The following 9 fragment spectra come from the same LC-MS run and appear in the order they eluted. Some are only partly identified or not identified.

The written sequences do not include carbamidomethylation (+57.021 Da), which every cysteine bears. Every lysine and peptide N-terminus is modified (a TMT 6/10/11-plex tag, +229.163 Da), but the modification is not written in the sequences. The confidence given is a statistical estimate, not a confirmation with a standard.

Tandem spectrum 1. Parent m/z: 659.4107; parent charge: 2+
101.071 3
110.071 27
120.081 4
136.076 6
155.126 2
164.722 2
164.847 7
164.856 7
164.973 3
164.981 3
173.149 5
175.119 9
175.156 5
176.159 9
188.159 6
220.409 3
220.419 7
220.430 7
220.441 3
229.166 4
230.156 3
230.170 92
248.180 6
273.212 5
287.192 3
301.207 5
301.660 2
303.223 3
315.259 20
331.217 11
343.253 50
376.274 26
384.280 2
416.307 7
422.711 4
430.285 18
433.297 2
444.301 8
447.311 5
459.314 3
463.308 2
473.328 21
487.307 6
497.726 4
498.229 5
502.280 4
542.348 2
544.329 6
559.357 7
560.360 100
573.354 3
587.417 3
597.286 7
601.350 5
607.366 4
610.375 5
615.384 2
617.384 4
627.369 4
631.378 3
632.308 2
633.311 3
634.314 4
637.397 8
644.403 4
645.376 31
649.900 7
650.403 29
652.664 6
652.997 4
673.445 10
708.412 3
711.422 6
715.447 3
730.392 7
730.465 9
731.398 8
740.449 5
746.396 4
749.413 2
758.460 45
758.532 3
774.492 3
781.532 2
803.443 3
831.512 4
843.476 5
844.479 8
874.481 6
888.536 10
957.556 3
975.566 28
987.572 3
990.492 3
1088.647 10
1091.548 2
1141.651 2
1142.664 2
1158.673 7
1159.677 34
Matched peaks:
376.274	y1+
463.308	y2+
560.360	y3+
673.445	y4+
774.492	y5+
831.512	y6+
888.536	y7+
975.566	y8+
343.253	b1+
430.285	b2+
487.307	b3+
544.329	b4+
645.376	b5+
758.460	b6+
542.348	y3-H2O+
957.556	y8-H2O+
627.369	b5-H2O+
740.449	b6-H2O+
315.259	a1+
459.314	a3+
617.384	a5+
730.465	a6+
650.403	precursor-H2O++
230.170	intact tag
Candidates: {"LSGGTIPSK": "99%"}

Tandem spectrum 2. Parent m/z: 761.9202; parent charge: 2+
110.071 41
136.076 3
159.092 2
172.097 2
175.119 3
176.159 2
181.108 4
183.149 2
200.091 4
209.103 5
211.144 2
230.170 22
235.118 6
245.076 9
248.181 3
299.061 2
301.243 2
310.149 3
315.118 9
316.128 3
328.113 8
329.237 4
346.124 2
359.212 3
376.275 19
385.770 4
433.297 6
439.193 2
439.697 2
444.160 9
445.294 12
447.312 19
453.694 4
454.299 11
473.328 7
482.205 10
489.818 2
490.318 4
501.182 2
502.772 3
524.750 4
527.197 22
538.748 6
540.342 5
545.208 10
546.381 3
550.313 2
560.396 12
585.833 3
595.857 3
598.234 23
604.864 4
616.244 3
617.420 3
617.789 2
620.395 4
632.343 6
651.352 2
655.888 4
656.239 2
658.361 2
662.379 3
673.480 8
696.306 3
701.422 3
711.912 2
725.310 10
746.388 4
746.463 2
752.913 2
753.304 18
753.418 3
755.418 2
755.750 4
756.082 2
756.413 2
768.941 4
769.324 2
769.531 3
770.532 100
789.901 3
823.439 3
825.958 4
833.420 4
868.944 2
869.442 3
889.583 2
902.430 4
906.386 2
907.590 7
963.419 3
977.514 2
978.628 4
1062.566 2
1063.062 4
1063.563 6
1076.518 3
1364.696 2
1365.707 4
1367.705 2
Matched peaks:
376.275	y1+
473.328	y2+
620.395	y3+
359.212	b1+
658.361	b4+
902.430	b6+
230.170	intact tag
Candidates: {"ELADEDFPK at M+1": "35%"}

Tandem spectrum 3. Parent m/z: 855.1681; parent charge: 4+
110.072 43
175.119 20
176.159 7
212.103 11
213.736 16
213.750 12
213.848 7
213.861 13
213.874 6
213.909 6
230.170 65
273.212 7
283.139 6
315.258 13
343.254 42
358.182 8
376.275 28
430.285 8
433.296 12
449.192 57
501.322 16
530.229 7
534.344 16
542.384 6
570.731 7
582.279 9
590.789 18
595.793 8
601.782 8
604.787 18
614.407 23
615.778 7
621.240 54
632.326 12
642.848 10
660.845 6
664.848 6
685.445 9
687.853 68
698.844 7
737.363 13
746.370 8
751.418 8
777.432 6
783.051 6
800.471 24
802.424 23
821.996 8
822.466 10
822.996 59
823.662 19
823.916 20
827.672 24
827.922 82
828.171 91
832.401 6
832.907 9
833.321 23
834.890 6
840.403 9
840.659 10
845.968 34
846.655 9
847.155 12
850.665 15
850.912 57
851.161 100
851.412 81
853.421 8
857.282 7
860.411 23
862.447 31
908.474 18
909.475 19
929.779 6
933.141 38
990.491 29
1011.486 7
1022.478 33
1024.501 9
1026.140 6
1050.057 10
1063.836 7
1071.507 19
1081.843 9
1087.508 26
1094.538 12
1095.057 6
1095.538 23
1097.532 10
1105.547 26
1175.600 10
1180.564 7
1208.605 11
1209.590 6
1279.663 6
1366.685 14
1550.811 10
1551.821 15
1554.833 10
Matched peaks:
175.119	y1+
449.192	y3+
621.240	y5+
833.321	y7+
595.793	y8++
687.853	y10++
1105.547	y17++
737.363	y17+++
783.051	y18+++
853.421	y20+++
343.254	b1+
632.326	b3+
746.370	b4+
860.411	b5+
1071.507	b7+
604.787	b8++
1022.478	b15++
862.447	b18+++
933.141	b20+++
990.491	b22+++
1081.843	b24+++
315.258	a1+
850.665	precursor-H2O++++
850.912	precursor-NH3++++
542.384	internal AIK
110.072	H immonium
230.170	intact tag
851.161	precursor-NH3++++ M+1
851.412	precursor-NH3++++ M+2
Candidates: {"LCENNPNHPNNIFIDAIKPDGDNCR + a sodium ion in place of a proton (+21.982 Da) (site open)": "90%"}

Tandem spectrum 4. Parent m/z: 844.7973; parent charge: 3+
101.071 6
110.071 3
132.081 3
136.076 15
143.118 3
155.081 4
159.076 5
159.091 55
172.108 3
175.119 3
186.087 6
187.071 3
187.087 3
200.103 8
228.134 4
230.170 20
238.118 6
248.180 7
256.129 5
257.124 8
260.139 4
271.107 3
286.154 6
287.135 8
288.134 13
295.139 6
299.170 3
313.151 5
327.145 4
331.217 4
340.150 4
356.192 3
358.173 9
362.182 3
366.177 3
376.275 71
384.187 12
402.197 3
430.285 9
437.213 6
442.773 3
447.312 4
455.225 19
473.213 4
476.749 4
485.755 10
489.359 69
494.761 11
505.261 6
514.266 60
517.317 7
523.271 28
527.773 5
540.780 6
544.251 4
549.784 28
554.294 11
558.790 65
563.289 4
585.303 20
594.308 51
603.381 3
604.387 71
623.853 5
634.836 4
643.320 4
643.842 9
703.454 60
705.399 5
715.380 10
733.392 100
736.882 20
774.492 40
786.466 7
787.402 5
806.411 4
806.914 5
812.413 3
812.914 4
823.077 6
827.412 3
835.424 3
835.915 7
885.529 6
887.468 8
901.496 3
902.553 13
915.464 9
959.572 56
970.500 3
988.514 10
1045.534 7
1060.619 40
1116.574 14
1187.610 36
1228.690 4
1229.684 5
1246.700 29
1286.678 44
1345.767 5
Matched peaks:
376.275	y1+
489.359	y2+
604.387	y3+
703.454	y4+
774.492	y5+
902.553	y6+
959.572	y7+
1060.619	y8+
1246.700	y9+
623.853	y9++
1345.767	y10+
331.217	b1+
430.285	b2+
517.317	b3+
733.392	b5+
887.468	b7+
988.514	b8+
1045.534	b9+
1116.574	b10+
1187.610	b11+
1286.678	b12+
885.529	y6-NH3+
442.773	y6-H2O++
1228.690	y9-H2O+
715.380	b5-H2O+
970.500	b8-H2O+
705.399	a5+
155.081	internal PG
159.076	internal GT
172.108	internal QA-CO
186.087	internal GQ
200.103	internal QA
238.118	internal PGT-H2O
256.129	internal PGT
257.124	internal GQA
260.139	internal WT-CO
286.154	internal VW
287.135	internal TGQ
288.134	internal WT
299.170	internal QAV
313.151	internal PGTG
356.192	internal GQAV
358.173	internal TGQA
384.187	internal PGTGA
455.225	internal PGTGAA
473.213	internal WTGQ
101.071	Q immonium
159.091	W immonium
230.170	intact tag
1229.684	y9-H2O+ M+1
Candidates: {"TVSSEPGTGAAVWTGQAVDLK": "99%"}

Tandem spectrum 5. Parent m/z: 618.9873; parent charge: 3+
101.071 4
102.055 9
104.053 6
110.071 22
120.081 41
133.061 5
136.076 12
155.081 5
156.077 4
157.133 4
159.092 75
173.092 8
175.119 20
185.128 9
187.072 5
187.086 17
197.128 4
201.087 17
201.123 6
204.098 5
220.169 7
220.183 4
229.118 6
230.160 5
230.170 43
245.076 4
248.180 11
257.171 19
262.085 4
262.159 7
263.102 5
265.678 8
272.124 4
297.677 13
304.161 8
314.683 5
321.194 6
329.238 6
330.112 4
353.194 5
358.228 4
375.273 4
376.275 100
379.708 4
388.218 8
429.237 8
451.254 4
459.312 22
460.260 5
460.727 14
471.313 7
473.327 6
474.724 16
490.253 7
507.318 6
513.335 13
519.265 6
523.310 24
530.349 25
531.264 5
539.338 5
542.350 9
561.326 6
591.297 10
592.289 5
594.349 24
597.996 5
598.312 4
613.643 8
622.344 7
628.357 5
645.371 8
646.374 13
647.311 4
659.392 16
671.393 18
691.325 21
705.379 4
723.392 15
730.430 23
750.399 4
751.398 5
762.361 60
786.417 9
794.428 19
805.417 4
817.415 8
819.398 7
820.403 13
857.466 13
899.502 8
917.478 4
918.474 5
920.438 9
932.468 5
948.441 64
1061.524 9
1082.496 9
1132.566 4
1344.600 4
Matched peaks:
376.275	y1+
523.310	y2+
262.159	y2++
594.349	y3+
297.677	y3++
723.392	y4+
794.428	y5+
358.228	b1+
691.325	b3+
762.361	b4+
948.441	b5+
1061.524	b6+
1132.566	b7+
459.312	y2-CH4SO+
230.160	y2-CH4SO++
530.349	y3-CH4SO+
265.678	y3-CH4SO++
659.392	y4-CH4SO+
705.379	y4-H2O+
353.194	y4-H2O++
730.430	y5-CH4SO+
272.124	internal AEA
101.071	Q immonium
102.055	E immonium
104.053	M immonium
159.092	W immonium
230.170	intact tag
Candidates: {"QW(+31.99)DAWIAEAM(+15.99)K": "90%"}

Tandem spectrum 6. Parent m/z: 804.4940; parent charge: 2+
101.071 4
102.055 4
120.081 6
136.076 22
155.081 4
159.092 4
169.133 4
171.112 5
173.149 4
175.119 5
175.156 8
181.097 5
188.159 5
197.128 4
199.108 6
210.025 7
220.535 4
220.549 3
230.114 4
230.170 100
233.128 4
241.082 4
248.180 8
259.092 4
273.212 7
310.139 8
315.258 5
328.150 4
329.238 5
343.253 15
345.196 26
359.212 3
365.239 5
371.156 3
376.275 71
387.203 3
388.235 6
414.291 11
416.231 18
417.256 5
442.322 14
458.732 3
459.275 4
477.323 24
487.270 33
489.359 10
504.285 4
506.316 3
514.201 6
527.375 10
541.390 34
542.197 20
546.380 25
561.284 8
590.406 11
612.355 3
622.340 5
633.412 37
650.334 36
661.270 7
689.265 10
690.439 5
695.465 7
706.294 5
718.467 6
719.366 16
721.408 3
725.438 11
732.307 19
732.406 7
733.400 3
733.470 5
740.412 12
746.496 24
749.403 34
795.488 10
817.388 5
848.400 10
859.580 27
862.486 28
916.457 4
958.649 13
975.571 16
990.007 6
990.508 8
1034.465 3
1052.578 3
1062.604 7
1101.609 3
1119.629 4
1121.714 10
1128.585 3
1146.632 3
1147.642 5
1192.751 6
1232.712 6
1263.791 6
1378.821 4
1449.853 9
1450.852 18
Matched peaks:
376.275	y1+
489.359	y2+
546.380	y3+
633.412	y4+
746.496	y5+
859.580	y6+
958.649	y7+
1121.714	y8+
1192.751	y9+
1263.791	y10+
345.196	b1+
416.231	b2+
487.270	b3+
650.334	b4+
749.403	b5+
862.486	b6+
975.571	b7+
1062.604	b8+
1119.629	b9+
1232.712	b10+
365.239	y5-NH3++
1101.609	b9-H2O+
388.235	a2+
459.275	a3+
622.340	a4+
721.408	a5+
795.488	precursor-H2O++
171.112	internal GI
136.076	Y immonium
230.170	intact tag
Candidates: {"DAAYVLLSGIK": "99%"}

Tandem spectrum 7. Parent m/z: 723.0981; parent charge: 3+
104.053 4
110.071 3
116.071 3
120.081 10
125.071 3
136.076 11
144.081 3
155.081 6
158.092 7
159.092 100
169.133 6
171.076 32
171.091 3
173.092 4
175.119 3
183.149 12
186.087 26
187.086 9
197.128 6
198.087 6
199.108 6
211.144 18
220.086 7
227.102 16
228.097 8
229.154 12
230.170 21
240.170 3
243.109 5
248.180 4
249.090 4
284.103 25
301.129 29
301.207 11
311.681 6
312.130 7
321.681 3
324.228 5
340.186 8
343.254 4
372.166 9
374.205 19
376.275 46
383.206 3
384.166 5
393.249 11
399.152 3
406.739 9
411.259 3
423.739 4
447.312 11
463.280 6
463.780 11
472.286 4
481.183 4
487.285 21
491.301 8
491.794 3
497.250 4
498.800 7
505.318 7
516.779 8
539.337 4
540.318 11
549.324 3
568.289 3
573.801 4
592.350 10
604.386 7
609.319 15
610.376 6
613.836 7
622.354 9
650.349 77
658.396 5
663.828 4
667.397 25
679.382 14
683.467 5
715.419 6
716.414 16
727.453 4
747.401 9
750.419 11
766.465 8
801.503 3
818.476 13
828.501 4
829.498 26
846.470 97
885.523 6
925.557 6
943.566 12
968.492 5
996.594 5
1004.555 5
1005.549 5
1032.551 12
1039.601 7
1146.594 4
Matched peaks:
376.275	y1+
491.301	y2+
604.386	y3+
943.566	y6+
472.286	y6++
343.254	b1+
727.453	b5+
828.501	b6+
885.523	b7+
1039.601	b9+
925.557	y6-H2O+
463.280	y6-H2O++
996.594	y7-H2O+
498.800	y7-H2O++
230.170	intact tag
463.780	y6-H2O++ M+1
829.498	b6+ M+1
Candidates: {"LVVADTGPGIAPEILDK at M+1": "90%"}

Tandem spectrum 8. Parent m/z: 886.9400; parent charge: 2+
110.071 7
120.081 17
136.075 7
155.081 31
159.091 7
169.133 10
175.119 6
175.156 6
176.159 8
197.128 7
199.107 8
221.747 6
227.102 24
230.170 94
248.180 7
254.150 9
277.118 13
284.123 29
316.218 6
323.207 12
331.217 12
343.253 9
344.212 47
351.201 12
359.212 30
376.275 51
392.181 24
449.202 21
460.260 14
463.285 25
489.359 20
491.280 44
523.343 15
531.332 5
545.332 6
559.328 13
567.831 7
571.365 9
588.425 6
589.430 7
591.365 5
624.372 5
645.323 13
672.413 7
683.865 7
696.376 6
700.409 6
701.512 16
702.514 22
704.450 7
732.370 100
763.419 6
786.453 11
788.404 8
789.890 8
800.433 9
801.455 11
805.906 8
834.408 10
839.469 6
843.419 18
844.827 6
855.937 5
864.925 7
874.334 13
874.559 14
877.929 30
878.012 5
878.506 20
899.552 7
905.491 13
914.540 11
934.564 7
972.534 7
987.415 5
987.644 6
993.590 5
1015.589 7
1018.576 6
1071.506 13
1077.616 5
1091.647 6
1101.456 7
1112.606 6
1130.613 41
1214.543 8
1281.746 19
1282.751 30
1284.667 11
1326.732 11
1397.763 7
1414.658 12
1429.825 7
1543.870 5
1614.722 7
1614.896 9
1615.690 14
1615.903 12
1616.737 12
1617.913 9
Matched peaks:
874.334	y8+
987.415	y9+
1101.456	y10+
1214.543	y11+
1414.658	y13+
359.212	b1+
460.260	b2+
559.328	b3+
672.413	b4+
786.453	b5+
1326.732	b10+
331.217	a1+
531.332	a3+
877.929	precursor-H2O++
120.081	F immonium
159.091	W immonium
230.170	intact tag
Candidates: {"ETVLNLPSGWDFGS with a sodium ion in place of a proton (+21.982 Da); the site is not settled": "40%"}

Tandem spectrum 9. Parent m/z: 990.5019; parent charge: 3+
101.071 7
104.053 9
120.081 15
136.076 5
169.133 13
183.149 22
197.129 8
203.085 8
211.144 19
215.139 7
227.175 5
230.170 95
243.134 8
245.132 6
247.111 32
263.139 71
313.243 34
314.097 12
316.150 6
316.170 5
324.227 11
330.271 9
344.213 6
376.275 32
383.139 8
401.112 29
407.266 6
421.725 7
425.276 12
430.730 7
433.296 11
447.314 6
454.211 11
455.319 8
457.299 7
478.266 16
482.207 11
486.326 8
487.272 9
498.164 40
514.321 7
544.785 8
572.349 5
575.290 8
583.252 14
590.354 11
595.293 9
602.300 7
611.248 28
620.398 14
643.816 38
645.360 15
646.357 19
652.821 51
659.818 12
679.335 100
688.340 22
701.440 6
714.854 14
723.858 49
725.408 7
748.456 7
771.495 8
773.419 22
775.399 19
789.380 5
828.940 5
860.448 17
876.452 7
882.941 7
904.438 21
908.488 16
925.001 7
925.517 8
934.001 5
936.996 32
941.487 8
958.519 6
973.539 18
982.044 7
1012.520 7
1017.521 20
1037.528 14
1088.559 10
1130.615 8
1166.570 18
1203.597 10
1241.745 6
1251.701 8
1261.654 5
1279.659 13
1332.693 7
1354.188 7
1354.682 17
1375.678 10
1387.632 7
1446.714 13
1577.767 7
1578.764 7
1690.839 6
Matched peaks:
263.139	y2+
620.398	y3+
748.456	y4+
908.488	y5+
1037.528	y6+
1166.570	y7+
1279.659	y8+
344.213	b1+
457.299	b2+
514.321	b3+
645.360	b4+
773.419	b5+
860.448	b6+
973.539	b7+
1088.559	b8+
1203.597	b9+
1375.678	b11+
1446.714	b12+
1577.767	b13+
1690.839	b14+
1354.188	b20++
1261.654	y8-H2O+
486.326	a3+
316.150	internal SLD
316.170	internal AMI
646.357	internal CQK
775.399	internal ECQK
101.071	Q immonium
104.053	M immonium
120.081	F immonium
230.170	intact tag
1354.682	b20++ M+1
1578.764	b13+ M+1
Candidates: {"NLGMQSLDDTAAMILEECQKPF": "99%"}

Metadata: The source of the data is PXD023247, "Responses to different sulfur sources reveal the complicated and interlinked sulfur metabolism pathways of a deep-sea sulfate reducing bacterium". Sampled organism(s): Oceanidesulfovibrio marinus. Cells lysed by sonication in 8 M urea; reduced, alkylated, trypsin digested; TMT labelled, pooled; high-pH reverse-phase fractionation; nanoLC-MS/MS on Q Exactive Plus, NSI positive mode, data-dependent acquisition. Conditions of this sample: run type: fraction series; strain: CS1; material: cells. Digest: trypsin. These are HCD spectra acquired on Q Exactive Plus.